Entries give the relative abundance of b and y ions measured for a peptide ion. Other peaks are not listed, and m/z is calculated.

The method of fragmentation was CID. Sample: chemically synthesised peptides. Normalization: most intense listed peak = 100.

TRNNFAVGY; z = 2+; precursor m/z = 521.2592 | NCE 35
182.081 (18%) [y1] / 239.103 (56%) [y2] / 258.156 (1%) [b2] / 317.159 (1%) [b5^2] / 338.171 (17%) [y3] /
352.677 (1%) [b6^2] / 372.199 (1%) [b3] / 402.212 (9%) [b7^2] / 409.208 (7%) [y4] / 430.722 (19%) [b8^2] /
486.242 (2%) [b4] / 556.277 (1%) [y5] / 633.310 (9%) [b5] / 670.320 (1%) [y6] / 704.347 (30%) [b6] /
784.362 (2%) [y7] / 803.416 (100%) [b7] / 860.437 (23%) [b8] / 940.464 (1%) [y8]

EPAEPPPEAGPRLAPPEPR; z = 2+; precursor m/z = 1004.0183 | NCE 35
272.172 (1%) [y2] / 298.140 (1%) [b3] / 401.214 (1%) [y3] / 427.182 (1%) [b4] / 498.267 (1%) [y4] /
524.235 (1%) [b5] / 545.312 (1%) [y10^2] / 580.830 (3%) [y11^2] / 595.320 (4%) [y5] / 621.288 (1%) [b6] /
645.352 (1%) [y12^2] / 666.357 (1%) [y6] / 671.344 (1%) [b13^2] / 693.878 (1%) [y13^2] / 706.862 (1%) [b14^2] /
718.341 (1%) [b7] / 742.404 (1%) [y14^2] / 779.441 (1%) [y7] / 790.931 (100%) [y15^2] / 847.383 (2%) [b8] /
855.452 (3%) [y16^2] / 868.436 (1%) [b17^2] / 890.971 (7%) [y17^2] / 918.420 (1%) [b9] / 935.542 (1%) [y8] /
939.497 (61%) [y18^2] / 975.442 (1%) [b10] / 1032.595 (1%) [y9] / 1072.495 (1%) [b11] / 1089.616 (1%) [y10] /
1160.653 (5%) [y11] / 1228.596 (1%) [b12] / 1289.696 (1%) [y12] / 1341.680 (1%) [b13] / 1386.749 (1%) [y13] /
1412.717 (2%) [b14] / 1483.802 (1%) [y14] / 1509.770 (1%) [b15] / 1580.854 (1%) [y15] / 1606.822 (1%) [b16] /
1709.897 (1%) [y16] / 1735.865 (8%) [b17] / 1780.934 (1%) [y17] / 1832.918 (1%) [b18]

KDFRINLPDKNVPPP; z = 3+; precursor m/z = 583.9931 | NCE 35
196.102 (1%) [b3^2] / 213.123 (15%) [y2] / 244.129 (5%) [b2] / 274.153 (1%) [b4^2] / 310.176 (33%) [y3] /
326.195 (2%) [y6^2] / 391.198 (2%) [b3] / 409.245 (3%) [y4] / 432.235 (7%) [y8^2] / 444.259 (14%) [b7^2] /
492.785 (7%) [b8^2] / 523.287 (9%) [y5] / 545.798 (100%) [y10^2] / 550.298 (17%) [b9^2] / 602.340 (3%) [y11^2] /
614.346 (3%) [b10^2] / 651.382 (6%) [y6] / 660.383 (3%) [b5] / 671.367 (5%) [b11^2] / 680.391 (9%) [y12^2] /
720.902 (100%) [b12^2] / 753.925 (14%) [y13^2] / 766.409 (9%) [y7] / 769.428 (62%) [b13^2] / 774.426 (6%) [b6] /
811.438 (38%) [y14^2] / 817.954 (22%) [b14^2] / 863.462 (7%) [y8] / 887.510 (6%) [b7] / 976.546 (1%) [y9] /
984.562 (1%) [b8] / 1090.589 (1%) [y10] / 1099.589 (3%) [b9] / 1203.673 (1%) [y11]

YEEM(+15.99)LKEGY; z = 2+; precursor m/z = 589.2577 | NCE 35
182.081 (12%) [y1] / 239.103 (12%) [y2] / 293.113 (46%) [b2] / 305.166 (1%) [y5^2] / 368.145 (8%) [y3] /
378.683 (1%) [y6^2] / 422.156 (12%) [b3] / 443.205 (11%) [y7^2] / 470.210 (2%) [b7^2] / 496.240 (49%) [y4] /
498.721 (10%) [b8^2] / 507.726 (3%) [y8^2] / 569.191 (14%) [b4] / 609.324 (27%) [y5] / 682.275 (29%) [b5] /
756.360 (27%) [y6] / 810.370 (17%) [b6] / 885.402 (100%) [y7] / 939.413 (22%) [b7] / 996.434 (25%) [b8] /
1014.445 (10%) [y8]

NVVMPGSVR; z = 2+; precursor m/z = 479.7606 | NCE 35
175.119 (1%) [y1] / 214.119 (25%) [b2] / 258.150 (1%) [y5^2] / 274.187 (1%) [y2] / 313.187 (25%) [b3] /
323.671 (1%) [y6^2] / 361.219 (1%) [y3] / 373.205 (2%) [y7^2] / 418.241 (1%) [y4] / 422.739 (1%) [y8^2] /
444.228 (17%) [b4] / 515.294 (30%) [y5] / 541.280 (1%) [b5] / 598.302 (1%) [b6] / 646.334 (38%) [y6] /
685.334 (1%) [b7] / 745.403 (100%) [y7] / 784.402 (1%) [b8] / 844.471 (1%) [y8]

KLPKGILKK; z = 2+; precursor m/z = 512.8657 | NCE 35
147.113 (1%) [y1] / 234.171 (1%) [b4^2] / 242.186 (14%) [b2] / 251.192 (1%) [y4^2] / 275.208 (2%) [y2] /
319.223 (1%) [b6^2] / 339.239 (1%) [b3] / 343.750 (2%) [y6^2] / 375.765 (1%) [b7^2] / 388.292 (2%) [y3] /
392.276 (20%) [y7^2] / 439.813 (15%) [b8^2] / 448.818 (27%) [y8^2] / 467.334 (5%) [b4] / 501.376 (8%) [y4] /
524.355 (1%) [b5] / 558.397 (9%) [y5] / 637.440 (15%) [b6] / 686.492 (3%) [y6] / 750.524 (11%) [b7] /
783.545 (100%) [y7] / 878.619 (26%) [b8] / 896.629 (20%) [y8]

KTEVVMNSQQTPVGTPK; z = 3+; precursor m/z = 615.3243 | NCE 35
180.100 (1%) [b3^2] / 230.150 (1%) [b2] / 244.166 (14%) [y2] / 251.155 (1%) [y5^2] / 279.168 (1%) [b5^2] /
299.682 (8%) [y6^2] / 344.689 (2%) [b6^2] / 345.213 (6%) [y3] / 350.205 (7%) [y7^2] / 359.193 (2%) [b3] /
401.710 (2%) [b7^2] / 402.235 (11%) [y4] / 414.235 (7%) [y8^2] / 445.226 (13%) [b8^2] / 458.261 (16%) [b4] /
478.264 (7%) [y9^2] / 501.303 (11%) [y5] / 509.255 (16%) [b9^2] / 521.780 (13%) [y10^2] / 557.329 (33%) [b5] /
573.285 (36%) [b10^2] / 578.801 (12%) [y11^2] / 598.356 (100%) [y6] / 623.808 (7%) [b11^2] / 644.322 (23%) [y12^2] /
672.335 (12%) [b12^2] / 688.370 (17%) [b6] / 693.856 (8%) [y13^2] / 699.404 (40%) [y7] / 721.869 (11%) [b13^2] /
743.390 (5%) [y14^2] / 750.380 (6%) [b14^2] / 800.904 (40%) [b15^2] / 802.413 (25%) [b7] / 807.911 (1%) [y15^2] /
827.462 (40%) [y8] / 849.430 (11%) [b16^2] / 858.435 (5%) [y16^2] / 889.445 (9%) [b8] / 955.521 (4%) [y9] /
1017.503 (10%) [b9] / 1042.553 (3%) [y10] / 1145.562 (5%) [b10] / 1156.596 (1%) [y11] / 1246.610 (3%) [b11]

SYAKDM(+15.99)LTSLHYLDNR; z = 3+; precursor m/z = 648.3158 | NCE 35
225.621 (1%) [b4^2] / 251.103 (3%) [b2] / 259.140 (3%) [y4^2] / 283.134 (1%) [b5^2] / 289.162 (30%) [y2] /
322.140 (19%) [b3] / 404.189 (2%) [y3] / 409.201 (4%) [y6^2] / 413.194 (3%) [b7^2] / 450.235 (3%) [b4] /
463.718 (3%) [b8^2] / 465.743 (52%) [y7^2] / 507.234 (35%) [b9^2] / 509.259 (3%) [y8^2] / 517.273 (18%) [y4] /
559.783 (18%) [y9^2] / 565.262 (26%) [b5] / 616.325 (52%) [y10^2] / 632.306 (10%) [b11^2] / 680.336 (17%) [y5] /
712.297 (5%) [b6] / 713.837 (8%) [b12^2] / 747.356 (15%) [y12^2] / 770.379 (8%) [b13^2] / 811.404 (11%) [y13^2] /
817.395 (11%) [y6] / 825.381 (6%) [b7] / 827.893 (100%) [b14^2] / 846.922 (15%) [y14^2] / 884.914 (12%) [b15^2] /
926.429 (6%) [b8] / 928.454 (2%) [y15^2] / 930.479 (35%) [y7] / 1013.461 (49%) [b9] / 1017.511 (5%) [y8] /
1118.559 (1%) [y9] / 1126.545 (7%) [b10] / 1263.604 (1%) [b11] / 1378.678 (1%) [y11]

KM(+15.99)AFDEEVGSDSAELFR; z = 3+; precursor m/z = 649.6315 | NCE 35
218.139 (1%) [y3^2] / 276.138 (5%) [b2] / 305.139 (4%) [b5^2] / 318.179 (1%) [y5^2] / 322.187 (36%) [y2] /
347.175 (5%) [b3] / 419.209 (4%) [y7^2] / 434.181 (9%) [b7^2] / 435.271 (37%) [y3] / 462.725 (19%) [y8^2] /
483.715 (38%) [b8^2] / 491.235 (28%) [y9^2] / 494.243 (23%) [b4] / 512.226 (33%) [b9^2] / 540.770 (19%) [y10^2] /
555.742 (43%) [b10^2] / 564.314 (58%) [y4] / 605.291 (27%) [y11^2] / 609.270 (30%) [b5] / 613.256 (83%) [b11^2] /
635.351 (100%) [y5] / 656.772 (12%) [b12^2] / 692.290 (46%) [b13^2] / 722.383 (46%) [y6] / 727.326 (14%) [y13^2] /
738.313 (15%) [b6] / 756.812 (49%) [b14^2] / 800.860 (10%) [y14^2] / 813.354 (77%) [b15^2] / 836.378 (8%) [y15^2] /
837.410 (47%) [y7] / 867.355 (59%) [b7] / 886.888 (72%) [b16^2] / 909.896 (57%) [y16^2] / 924.442 (24%) [y8] /
966.424 (40%) [b8] / 981.464 (47%) [y9] / 1023.445 (11%) [b9] / 1080.532 (3%) [y10] / 1110.477 (2%) [b10] /
1209.575 (1%) [y11] / 1225.504 (2%) [b11] / 1312.536 (1%) [b12] / 1338.617 (1%) [y12] / 1383.573 (1%) [b13] /
1453.644 (1%) [y13]

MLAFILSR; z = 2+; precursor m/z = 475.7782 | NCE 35
175.119 (5%) [y1] / 245.132 (33%) [b2] / 262.151 (13%) [y2] / 316.169 (20%) [b3] / 318.197 (1%) [y5^2] /
353.716 (3%) [y6^2] / 375.235 (23%) [y3] / 410.258 (4%) [y7^2] / 463.237 (14%) [b4] / 488.319 (23%) [y4] /
576.321 (13%) [b5] / 635.388 (34%) [y5] / 689.405 (14%) [b6] / 706.425 (100%) [y6] / 776.438 (4%) [b7] /
819.509 (9%) [y7]

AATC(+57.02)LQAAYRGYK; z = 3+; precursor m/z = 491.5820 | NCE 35
143.081 (1%) [b2] / 147.113 (1%) [y1] / 184.102 (1%) [y3^2] / 244.129 (3%) [b3] / 262.153 (1%) [y4^2] /
310.176 (1%) [y2] / 343.685 (1%) [y5^2] / 367.198 (1%) [y3] / 379.203 (1%) [y6^2] / 404.160 (1%) [b4] /
414.722 (2%) [y7^2] / 478.751 (7%) [y8^2] / 517.244 (1%) [b5] / 523.299 (1%) [y4] / 535.293 (10%) [y9^2] /
582.285 (1%) [b11^2] / 615.308 (20%) [y10^2] / 645.302 (1%) [b6] / 663.817 (2%) [b12^2] / 665.832 (100%) [y11^2] /
686.362 (1%) [y5] / 701.351 (5%) [y12^2] / 716.340 (1%) [b7] / 757.399 (1%) [y6] / 787.377 (1%) [b8] /
828.436 (1%) [y7] / 956.495 (1%) [y8] / 1069.579 (1%) [y9]

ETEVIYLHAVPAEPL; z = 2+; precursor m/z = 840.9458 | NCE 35
358.197 (2%) [y3] / 360.140 (1%) [b3] / 417.229 (1%) [y8^2] / 429.234 (1%) [y4] / 459.209 (1%) [b4] /
493.253 (1%) [b8^2] / 526.287 (81%) [y5] / 528.772 (1%) [b9^2] / 555.303 (1%) [y10^2] / 572.293 (1%) [b5] /
578.306 (1%) [b10^2] / 625.356 (1%) [y6] / 626.832 (1%) [b11^2] / 661.379 (1%) [y12^2] / 662.351 (1%) [b12^2] /
696.393 (1%) [y7] / 725.901 (1%) [y13^2] / 726.872 (3%) [b13^2] / 735.356 (1%) [b6] / 775.398 (2%) [b14^2] /
776.424 (1%) [y14^2] / 833.452 (1%) [y8] / 848.440 (1%) [b7] / 946.536 (1%) [y9] / 985.499 (1%) [b8] /
1056.536 (1%) [b9] / 1109.599 (2%) [y10] / 1155.604 (100%) [b10] / 1222.683 (1%) [y11] / 1252.657 (1%) [b11] /
1321.751 (1%) [y12] / 1323.694 (3%) [b12] / 1450.794 (1%) [y13] / 1452.737 (15%) [b13] / 1549.790 (1%) [b14] /
1551.842 (1%) [y14]

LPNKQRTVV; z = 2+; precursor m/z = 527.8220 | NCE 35
211.144 (4%) [b2] / 217.155 (6%) [y2] / 227.145 (1%) [b4^2] / 237.655 (1%) [y4^2] / 301.685 (1%) [y5^2] /
318.202 (1%) [y3] / 325.187 (2%) [b3] / 365.732 (4%) [y6^2] / 369.224 (3%) [b6^2] / 419.748 (4%) [b7^2] /
422.754 (25%) [y7^2] / 453.282 (10%) [b4] / 469.283 (98%) [b8^2] / 471.280 (100%) [y8^2] / 474.303 (8%) [y4] /
581.341 (1%) [b5] / 602.362 (23%) [y5] / 730.457 (14%) [y6] / 737.442 (2%) [b6] / 838.489 (1%) [b7] /
844.500 (16%) [y7] / 937.558 (1%) [b8] / 941.553 (3%) [y8]

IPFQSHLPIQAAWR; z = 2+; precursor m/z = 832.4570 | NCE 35
358.213 (1%) [b3] / 361.198 (3%) [y2] / 412.227 (1%) [b7^2] / 421.238 (1%) [y7^2] / 432.235 (3%) [y3] /
486.271 (4%) [b4] / 503.272 (5%) [y4] / 517.295 (1%) [b9^2] / 546.309 (2%) [y9^2] / 573.303 (3%) [b5] /
581.324 (1%) [b10^2] / 589.825 (2%) [y10^2] / 616.843 (1%) [b11^2] / 631.331 (5%) [y5] / 652.362 (1%) [b12^2] /
653.854 (12%) [y11^2] / 710.362 (26%) [b6] / 727.389 (31%) [y12^2] / 744.415 (2%) [y6] / 745.401 (1%) [b13^2] /
775.915 (55%) [y13^2] / 823.446 (65%) [b7] / 841.468 (100%) [y7] / 920.499 (1%) [b8] / 954.552 (30%) [y8] /
1033.583 (2%) [b9] / 1091.611 (20%) [y9] / 1161.641 (4%) [b10] / 1178.643 (21%) [y10] / 1232.679 (3%) [b11] /
1303.716 (3%) [b12] / 1306.702 (9%) [y11] / 1453.770 (5%) [y12] / 1489.795 (3%) [b13] / 1550.823 (1%) [y13]